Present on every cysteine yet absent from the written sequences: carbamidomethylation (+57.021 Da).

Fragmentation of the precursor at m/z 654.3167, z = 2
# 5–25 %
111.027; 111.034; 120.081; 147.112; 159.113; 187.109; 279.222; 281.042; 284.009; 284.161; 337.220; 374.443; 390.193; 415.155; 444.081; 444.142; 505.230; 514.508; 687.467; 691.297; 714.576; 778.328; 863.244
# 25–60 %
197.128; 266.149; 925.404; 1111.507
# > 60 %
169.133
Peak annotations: y1 +K (147.11); y3 +NE (390.19); y4 +D (505.23); y5 +W (691.30); y6 +S (778.33); y7 +F (925.40); y9 +SV (1111.51); b2 +PV (197.13); b3 +S (284.16); b3-H2O (266.15); a2 (169.13); VS-CO internal (159.11); VS internal (187.11); imm(F) (120.08)
Peptide call: PVSVFSWDNEK
Assignment confidence: 0.99
Modifications: none; Formula: C60H86N14O19; Error: -0.4 ppm; Backbone bonds with an ion: 8 of 10; Protein match: Aurora kinase A- and ninein-interacting protein (AUNIP, Q9H7T9); Protein's organism: Homo sapiens; Observed mass: 1306.619 Da

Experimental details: This sample is of Homo sapiens origin. Fragmented using HCD.